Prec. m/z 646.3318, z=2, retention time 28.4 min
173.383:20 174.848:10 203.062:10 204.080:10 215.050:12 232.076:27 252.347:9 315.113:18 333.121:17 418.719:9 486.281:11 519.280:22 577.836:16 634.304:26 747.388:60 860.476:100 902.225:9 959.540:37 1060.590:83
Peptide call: AC[Carbamidomethyl]TVLLDGESVK
Reliability: 99%
Elemental formula: C54H94N14O20S | Mass error: +0.1 ppm | Matched intensity: 79% | Taxon: Ferrimicrobium acidiphilum
Assigned peaks:
204.080 a2
232.076 b2
315.113 b3-H2O
333.121 b3
519.280 y5
634.304 y6
747.388 y7
860.476 y8
959.540 y9
1060.590 y10

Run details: The material is from Ferrimicrobium acidiphilum DSM 19497. Sample conditions: strain: DSM 19497; material: cells. Proteins were digested with trypsin. Run on Orbitrap Fusion, fragmented with HCD.